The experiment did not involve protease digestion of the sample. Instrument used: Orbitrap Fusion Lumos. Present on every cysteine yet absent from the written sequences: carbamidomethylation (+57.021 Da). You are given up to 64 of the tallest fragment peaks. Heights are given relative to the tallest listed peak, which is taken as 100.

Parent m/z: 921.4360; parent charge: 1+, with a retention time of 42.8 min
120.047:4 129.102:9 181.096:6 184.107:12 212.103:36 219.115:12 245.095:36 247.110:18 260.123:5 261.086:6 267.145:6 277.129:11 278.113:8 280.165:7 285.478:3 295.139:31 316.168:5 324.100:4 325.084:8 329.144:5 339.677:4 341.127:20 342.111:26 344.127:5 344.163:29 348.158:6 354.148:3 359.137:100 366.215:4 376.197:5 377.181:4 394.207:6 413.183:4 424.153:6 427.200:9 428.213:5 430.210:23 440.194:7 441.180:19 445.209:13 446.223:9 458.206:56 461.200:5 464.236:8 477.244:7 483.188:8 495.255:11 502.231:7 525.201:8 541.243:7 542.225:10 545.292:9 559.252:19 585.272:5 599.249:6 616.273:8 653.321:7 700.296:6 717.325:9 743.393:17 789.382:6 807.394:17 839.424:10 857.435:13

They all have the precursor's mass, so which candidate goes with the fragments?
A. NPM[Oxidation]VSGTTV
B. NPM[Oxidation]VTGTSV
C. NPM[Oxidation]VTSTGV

NPM[Oxidation]VTGTSV, choice B. How many b and y ions match? 5 for A, 8 for B and 6 for C.

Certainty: confident, 99%
Fragment assignments:
184.107 → a2
212.103 → b2
219.115 → internal-M[Oxidation]V-CO
245.095 → internal-PM[Oxidation]
247.110 → internal-M[Oxidation]V
260.123 → internal-TGT
295.139 → b3-CH4SO
344.163 → internal-PM[Oxidation]V
348.158 → internal-M[Oxidation]VT
359.137 → b3
394.207 → b4-CH4SO
430.210 → a4
440.194 → b4-H2O
441.180 → b4-NH3
445.209 → internal-PM[Oxidation]VT
446.223 → y5-H2O
458.206 → b4
464.236 → y5
495.255 → b5-CH4SO
502.231 → internal-PM[Oxidation]VTG
541.243 → b5-H2O
542.225 → b5-NH3
545.292 → y6-H2O
559.252 → b5
599.249 → b6-NH3
616.273 → b6
653.321 → b7-CH4SO
700.296 → b7-NH3
717.325 → b7
743.393 → y8-CH4SO
789.382 → y8-H2O
807.394 → y8
857.435 → prec-CH4SO